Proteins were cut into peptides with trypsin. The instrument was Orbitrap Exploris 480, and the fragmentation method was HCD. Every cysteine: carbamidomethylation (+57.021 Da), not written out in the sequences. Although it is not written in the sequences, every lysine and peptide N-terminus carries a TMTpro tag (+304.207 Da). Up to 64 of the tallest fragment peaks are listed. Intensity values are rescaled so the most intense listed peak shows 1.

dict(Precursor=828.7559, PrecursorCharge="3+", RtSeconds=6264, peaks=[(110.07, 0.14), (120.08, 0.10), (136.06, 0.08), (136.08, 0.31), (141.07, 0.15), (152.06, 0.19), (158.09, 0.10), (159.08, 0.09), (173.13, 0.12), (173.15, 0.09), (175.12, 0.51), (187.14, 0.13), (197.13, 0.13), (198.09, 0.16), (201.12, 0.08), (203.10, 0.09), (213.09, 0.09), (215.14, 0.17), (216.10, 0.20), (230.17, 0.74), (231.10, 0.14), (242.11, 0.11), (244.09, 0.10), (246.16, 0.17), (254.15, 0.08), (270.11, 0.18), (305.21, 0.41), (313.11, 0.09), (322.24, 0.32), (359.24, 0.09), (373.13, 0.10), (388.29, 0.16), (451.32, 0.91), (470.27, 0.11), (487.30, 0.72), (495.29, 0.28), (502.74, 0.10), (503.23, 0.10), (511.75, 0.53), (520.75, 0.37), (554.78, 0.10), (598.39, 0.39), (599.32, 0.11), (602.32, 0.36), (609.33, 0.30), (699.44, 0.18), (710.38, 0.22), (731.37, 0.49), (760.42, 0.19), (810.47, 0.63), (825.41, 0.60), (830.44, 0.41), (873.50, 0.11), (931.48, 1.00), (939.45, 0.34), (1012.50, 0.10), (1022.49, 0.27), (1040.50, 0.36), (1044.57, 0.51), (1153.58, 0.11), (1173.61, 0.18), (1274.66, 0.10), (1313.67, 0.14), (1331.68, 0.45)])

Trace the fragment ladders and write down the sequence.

The precursor appears at m/z 828.7559 with charge 3+; its neutral mass is 2483.246 Da.

y series, reading in from the C-terminus, initial value water plus a proton (19.018):
y1 175.12: +156.10 = R
y2 246.16: +71.04 = A
y3 359.24: +113.08 = L/I
y4 487.30: +128.06 = Q
y5 602.32: +115.02 = D
y6 731.37: +129.05 = E
y7 830.44: +99.07 = V
y8 931.48: +101.04 = T
y9 1044.57: +113.09 = L/I
y10 1173.61: +129.04 = E
y11 1274.66: +101.05 = T
y12 1331.68: +57.02 = G
Step from the last y ion to MH+: 1152.57 = a gap of unknown composition

The b series goes from the N-terminus, and its starting value is a proton (1.007):
b1 495.29: +494.28 = W(+3.99) with the terminal +304.21
b2 609.33: +114.04 = N
b3 710.38: +101.05 = T
b4 825.41: +115.03 = D
b5 939.45: +114.04 = N
b6 1040.50: +101.05 = T
b7 1153.58: +113.08 = L/I

The peptide assignment is W(kyn)NTDNTLGTEITVEDQLAR, for which the calculated mass is 2483.246 Da. The ladders do not distinguish L from I.

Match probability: 0.90
Fragment assignments:
y1 175.12
y2 246.16
y3 359.24
y4 487.30
y5 602.32
y6 731.37
y7 830.44
y8 931.48
y9 1044.57
y10 1173.61
y11 1274.66
y12 1331.68
b1 495.29
b2 609.33
b3 710.38
b4 825.41
b5 939.45
b6 1040.50
b7 1153.58
y1-NH3 158.09
y4-NH3 470.27
y12-H2O 1313.67
b6-H2O 1022.49
a6 1012.50
int. GT-H2O 141.07
int. GT 159.08
int. TV-CO 173.13
int. TL-CO 187.14
int. TL-H2O 197.13
int. NT-H2O 198.09
int. TV 201.12
int. TE-CO 203.10
int. TE-H2O 213.09
int. TL 215.14
int. NT 216.10
int. TE 231.10
int. DQ 244.09
int. EDQ 373.13
whole tag 305.21